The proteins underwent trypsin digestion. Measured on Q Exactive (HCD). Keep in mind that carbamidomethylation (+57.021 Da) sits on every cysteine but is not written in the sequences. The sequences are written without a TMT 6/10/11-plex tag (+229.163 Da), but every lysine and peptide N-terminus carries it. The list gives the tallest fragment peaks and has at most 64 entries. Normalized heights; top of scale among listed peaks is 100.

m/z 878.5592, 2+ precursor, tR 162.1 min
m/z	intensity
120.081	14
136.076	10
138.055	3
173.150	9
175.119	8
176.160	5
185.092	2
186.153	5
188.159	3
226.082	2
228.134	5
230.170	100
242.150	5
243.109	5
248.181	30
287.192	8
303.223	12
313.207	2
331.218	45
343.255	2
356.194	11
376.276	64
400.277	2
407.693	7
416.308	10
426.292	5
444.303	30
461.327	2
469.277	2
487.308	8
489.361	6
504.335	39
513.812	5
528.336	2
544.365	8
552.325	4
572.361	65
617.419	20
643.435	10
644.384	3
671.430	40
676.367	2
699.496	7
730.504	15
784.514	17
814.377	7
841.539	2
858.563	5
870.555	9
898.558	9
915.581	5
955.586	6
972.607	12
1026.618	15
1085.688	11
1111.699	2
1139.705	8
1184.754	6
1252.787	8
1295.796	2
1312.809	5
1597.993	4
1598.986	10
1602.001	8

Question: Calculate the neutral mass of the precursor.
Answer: Taking the proton mass 1.00728 off the m/z and then multiplying by 2 gives 1755.104 Da.

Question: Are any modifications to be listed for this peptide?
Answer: No.

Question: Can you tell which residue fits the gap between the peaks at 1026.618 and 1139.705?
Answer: Gap of 113.087 observed, consistent with residue mass 113.084 for leucine or isoleucine (L/I).

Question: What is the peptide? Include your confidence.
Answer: {"TIQVLNQLIQK": "99%"}

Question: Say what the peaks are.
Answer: {"internal-QV": 228.134, "intact tag": 230.170, "internal-IQ": 242.150, "internal-NQ": 243.109, "a1": 303.223, "b1": 331.218, "internal-LNQ": 356.194, "y1": 376.276, "a2": 416.308, "b2-H2O": 426.292, "b2": 444.303, "internal-LNQL": 469.277, "y2-NH3": 487.308, "y2": 504.335, "a3": 544.365, "b3": 572.361, "y3": 617.419, "a4": 643.435, "b4": 671.430, "y4": 730.504, "b5": 784.514, "y5-NH3": 841.539, "y5": 858.563, "b6": 898.558, "y6-NH3": 955.586, "y6": 972.607, "b7": 1026.618, "y7": 1085.688, "a8": 1111.699, "b8": 1139.705, "y8": 1184.754, "b9": 1252.787, "y9-NH3": 1295.796, "y9": 1312.809}

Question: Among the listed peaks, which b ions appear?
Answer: b1, b2, b3, b4, b5, b6, b7, b8 and b9.

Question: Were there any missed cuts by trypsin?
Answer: The peptide contains none.

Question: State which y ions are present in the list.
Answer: y1, y2, y3, y4, y5, y6, y7, y8 and y9.

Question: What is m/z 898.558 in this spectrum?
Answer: m/z 898.558, ion b6, the first 6 residues (TIQVLN), charge 1+.